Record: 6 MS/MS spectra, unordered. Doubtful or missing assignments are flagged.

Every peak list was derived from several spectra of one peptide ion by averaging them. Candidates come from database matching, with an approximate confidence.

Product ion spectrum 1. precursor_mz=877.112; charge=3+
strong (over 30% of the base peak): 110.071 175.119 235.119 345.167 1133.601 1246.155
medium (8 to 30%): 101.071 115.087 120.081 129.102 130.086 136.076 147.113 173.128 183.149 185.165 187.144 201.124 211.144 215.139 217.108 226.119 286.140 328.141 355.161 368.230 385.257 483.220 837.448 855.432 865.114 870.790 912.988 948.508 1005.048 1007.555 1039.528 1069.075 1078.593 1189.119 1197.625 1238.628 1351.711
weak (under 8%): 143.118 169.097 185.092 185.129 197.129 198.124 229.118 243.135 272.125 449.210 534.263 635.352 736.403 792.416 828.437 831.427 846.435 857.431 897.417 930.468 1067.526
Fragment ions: [(175.119, "y1"), (385.257, "y3"), (635.352, "y5"), (736.403, "y6"), (837.448, "y7"), (1007.555, "y9"), (1078.593, "y10"), (831.427, "y23+++"), (235.119, "b2"), (368.230, "y3-NH3"), (217.108, "b2-H2O"), (345.167, "b3-H2O"), (857.431, "b8-H2O"), (169.097, "internal-AP"), (183.149, "internal-PL-CO"), (185.092, "internal-SP"), (185.129, "internal-LA"), (187.144, "internal-IT-CO"), (197.129, "internal-IT-H2O"), (198.124, "internal-PQ-CO"), (211.144, "internal-PL"), (215.139, "internal-IT"), (226.119, "internal-PQ"), (355.161, "internal-PQE"), (449.210, "internal-TYSP"), (483.220, "internal-PQEQ"), (101.071, "imm(Q)"), (110.071, "imm(H)"), (136.076, "imm(Y)")]
First choice: HPQEQLAAVAPLLC[+79.9663]AGITTYSPLR
Confidence in the match: good, 90%
Matched intensity: 55%
Source protein: Aldehyde reductase YahK (yahK, P75691)

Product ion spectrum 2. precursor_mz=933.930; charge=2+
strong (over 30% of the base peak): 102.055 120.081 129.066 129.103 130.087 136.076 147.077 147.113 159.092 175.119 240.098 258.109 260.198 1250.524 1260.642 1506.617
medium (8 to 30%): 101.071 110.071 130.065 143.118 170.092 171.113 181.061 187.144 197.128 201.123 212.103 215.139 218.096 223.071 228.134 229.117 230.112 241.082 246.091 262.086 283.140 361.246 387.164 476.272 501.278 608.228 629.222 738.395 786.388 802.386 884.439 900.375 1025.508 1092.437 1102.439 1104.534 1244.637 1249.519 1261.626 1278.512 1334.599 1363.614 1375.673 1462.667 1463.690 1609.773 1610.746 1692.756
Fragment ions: [(147.113, "y1"), (260.198, "y2"), (361.246, "y3"), (476.272, "y4"), (1375.673, "y12"), (1462.667, "y13"), (1609.773, "y14"), (258.109, "b2"), (629.222, "b5"), (1092.437, "b10"), (1278.512, "b11"), (1506.617, "b13"), (129.103, "y1-H2O"), (130.087, "y1-NH3"), (240.098, "b2-H2O"), (241.082, "b2-NH3"), (387.164, "b3-H2O"), (102.055, "a1"), (230.112, "a2"), (1250.524, "a11"), (187.144, "internal-TL-CO"), (197.128, "internal-TL-H2O"), (201.123, "internal-ID-CO"), (215.139, "internal-TL"), (229.117, "internal-ID"), (101.071, "imm(Q)"), (120.081, "imm(F)"), (136.076, "imm(Y)"), (159.092, "imm(W)"), (1463.690, "y13 isotope")]
First choice: EQFSDGVGYSWIDTLK + a sodium ion in place of a proton (+21.982 Da) (site open)
Confidence in the match: firm, 99%
Source protein: Asparagine synthetase B [glutamine-hydrolyzing] (asnB, P22106)

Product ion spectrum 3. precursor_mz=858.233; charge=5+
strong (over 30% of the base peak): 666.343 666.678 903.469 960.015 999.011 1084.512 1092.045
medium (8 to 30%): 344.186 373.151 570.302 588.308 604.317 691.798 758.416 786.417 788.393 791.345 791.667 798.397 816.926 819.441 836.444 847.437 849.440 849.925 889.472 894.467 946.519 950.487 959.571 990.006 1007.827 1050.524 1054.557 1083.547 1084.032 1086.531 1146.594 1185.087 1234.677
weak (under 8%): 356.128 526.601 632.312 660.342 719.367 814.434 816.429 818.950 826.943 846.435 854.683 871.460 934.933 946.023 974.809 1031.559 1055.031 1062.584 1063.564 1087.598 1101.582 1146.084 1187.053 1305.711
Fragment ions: [(570.302, "y5"), (1087.598, "y9"), (1234.677, "y10"), (1305.711, "y11"), (814.434, "y14++"), (871.460, "y15++"), (950.487, "y17++"), (999.011, "y18++"), (666.343, "y18+++"), (1092.045, "y20++"), (1185.087, "y21++"), (1031.559, "b9"), (1146.594, "b10"), (719.367, "b12++"), (798.397, "b14++"), (903.469, "b16++"), (960.015, "b17++"), (1146.084, "b20++"), (849.440, "b23+++"), (990.006, "y18-H2O++"), (1055.031, "y19-NH3++"), (1083.547, "y20-NH3++"), (894.467, "b16-H2O++"), (373.151, "internal-WGE"), (666.678, "y18+++ isotope"), (1084.032, "y20-NH3++ isotope")]
First choice: YVDRNGKVVDYQTGPIIWGEPGTNGQHAFYQLIHQGTK
Confidence in the match: good, 90%
Matched intensity: 56%

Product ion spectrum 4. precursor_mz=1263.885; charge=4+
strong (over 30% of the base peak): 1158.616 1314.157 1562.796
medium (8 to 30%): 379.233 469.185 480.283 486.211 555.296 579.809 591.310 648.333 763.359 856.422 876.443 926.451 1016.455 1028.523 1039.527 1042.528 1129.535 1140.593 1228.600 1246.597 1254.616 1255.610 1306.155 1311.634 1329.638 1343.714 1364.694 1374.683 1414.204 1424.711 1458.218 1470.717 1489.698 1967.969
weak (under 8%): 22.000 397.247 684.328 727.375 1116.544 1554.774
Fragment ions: [(591.310, "y7"), (763.359, "y9"), (1158.616, "y13"), (579.809, "y13++"), (1374.683, "y15"), (1489.698, "y16"), (1314.157, "y26++"), (876.443, "y26+++"), (1364.694, "y27++"), (1414.204, "y28++"), (1562.796, "y31++"), (727.375, "b6"), (856.422, "b7"), (1016.455, "b8"), (1129.535, "b9"), (1228.600, "b10"), (1329.638, "b11"), (1140.593, "y13-H2O"), (1255.610, "y14-H2O"), (1028.523, "y21-NH3++"), (1311.634, "b11-H2O"), (1424.711, "b12-H2O"), (397.247, "internal-PISV"), (555.296, "internal-PPNFV"), (684.328, "internal-PPNFVE")]
First choice: WLLDQAEC[+57.0215]IVTLWN[+0.9840]GQPISVTPPNFVELEIVDTDPGLKGDTAGTGGK
Confidence in the match: good, 85%
Next best: something unlisted (speculative, 15%)
Matched intensity: 69%
Source protein: Elongation factor P (efp, P0A6N4)

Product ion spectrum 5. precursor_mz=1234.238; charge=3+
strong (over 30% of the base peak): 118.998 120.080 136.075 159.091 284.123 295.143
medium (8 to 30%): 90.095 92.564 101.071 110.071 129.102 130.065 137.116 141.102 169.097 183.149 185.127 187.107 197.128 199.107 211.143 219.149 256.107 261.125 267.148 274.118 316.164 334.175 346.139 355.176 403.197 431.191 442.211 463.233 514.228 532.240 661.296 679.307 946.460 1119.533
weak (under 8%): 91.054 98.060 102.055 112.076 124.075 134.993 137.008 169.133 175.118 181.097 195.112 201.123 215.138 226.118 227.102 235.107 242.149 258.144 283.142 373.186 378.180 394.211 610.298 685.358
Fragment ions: [(946.460, "y7"), (274.118, "b2"), (373.186, "b3"), (129.102, "y1-H2O"), (258.144, "y2-NH3"), (256.107, "b2-H2O"), (355.176, "b3-H2O"), (284.123, "internal-PAD"), (316.164, "internal-SVF-H2O"), (334.175, "internal-SVF"), (394.211, "internal-VFF"), (431.191, "internal-PADF"), (442.211, "internal-FFF"), (532.240, "internal-PADFT"), (679.307, "internal-PADFTF"), (101.071, "imm(Q)"), (102.055, "imm(E)"), (110.071, "imm(H)"), (120.080, "imm(F)"), (136.075, "imm(Y)"), (159.091, "imm(W)")]
First choice: WSVFFFYPADFTFVCPTELGDVADHYEELQK
Confidence in the match: tentative, 60%
Next best: something unlisted (tentative, 40%)

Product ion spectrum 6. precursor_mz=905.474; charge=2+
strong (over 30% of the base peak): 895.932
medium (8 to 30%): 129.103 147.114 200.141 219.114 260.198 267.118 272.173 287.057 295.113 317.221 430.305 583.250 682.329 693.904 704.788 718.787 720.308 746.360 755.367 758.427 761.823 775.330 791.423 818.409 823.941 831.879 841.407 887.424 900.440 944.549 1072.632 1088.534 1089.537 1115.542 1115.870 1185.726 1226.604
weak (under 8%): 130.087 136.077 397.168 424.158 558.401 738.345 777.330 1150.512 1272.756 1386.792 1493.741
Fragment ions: [(147.114, "y1"), (260.198, "y2"), (317.221, "y3"), (430.305, "y4"), (558.401, "y5"), (944.549, "y8"), (1072.632, "y9"), (1185.726, "y10"), (1272.756, "y11"), (1386.792, "y12"), (693.904, "y12++"), (758.427, "y13++"), (823.941, "y14++"), (295.113, "b2"), (424.158, "b3"), (1493.741, "b12"), (129.103, "y1-H2O"), (130.087, "y1-NH3"), (720.308, "b6-H2O"), (267.118, "a2"), (136.077, "imm(Y)")]
First choice: YMENSLKEQEKLGIK
Confidence in the match: firm, 99%
Matched intensity: 32%
Source protein: FKBP-type peptidyl-prolyl cis-trans isomerase FkpA (fkpA, P45523)

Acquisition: The specimen is from Escherichia coli. The peptide ions were fragmented by HCD.